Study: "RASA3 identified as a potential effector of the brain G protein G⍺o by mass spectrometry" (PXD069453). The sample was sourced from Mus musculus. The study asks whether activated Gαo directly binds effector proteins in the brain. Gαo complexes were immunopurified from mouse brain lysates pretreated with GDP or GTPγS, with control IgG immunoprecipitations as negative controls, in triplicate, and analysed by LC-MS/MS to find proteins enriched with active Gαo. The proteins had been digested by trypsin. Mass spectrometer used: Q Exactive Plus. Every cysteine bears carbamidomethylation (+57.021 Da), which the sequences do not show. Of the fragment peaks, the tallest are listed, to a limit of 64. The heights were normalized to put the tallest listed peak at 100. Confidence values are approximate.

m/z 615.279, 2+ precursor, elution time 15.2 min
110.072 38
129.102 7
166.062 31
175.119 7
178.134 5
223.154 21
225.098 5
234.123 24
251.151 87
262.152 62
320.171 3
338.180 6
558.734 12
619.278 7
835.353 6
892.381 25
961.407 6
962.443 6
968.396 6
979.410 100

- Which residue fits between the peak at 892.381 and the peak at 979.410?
  The step is 87.029; serine (S) has residue mass 87.032 and matches it.

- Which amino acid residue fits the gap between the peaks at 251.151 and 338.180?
  The gap amounts to 87.029; the matching residue is serine (S) at residue mass 87.032.

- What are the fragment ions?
  175.119 -> y1+ +R, 262.152 -> y2+ +S, 619.278 -> y6+, 835.353 -> y8+ +SE, 892.381 -> y9+ +G, 979.410 -> y10+ +S, 558.734 -> y11++ +H, 251.151 -> b2+ +LH, 338.180 -> b3+ +S, 968.396 -> b10+, 961.407 -> y10-H2O+, 320.171 -> b3-H2O+, 223.154 -> a2+, 225.098 -> HS internal, 110.072 -> H immonium

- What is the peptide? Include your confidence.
  1. LHSGSEGQGDSR (firm, 99%)

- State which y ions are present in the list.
  y1, y2, y6, y8, y9, y10 and y11.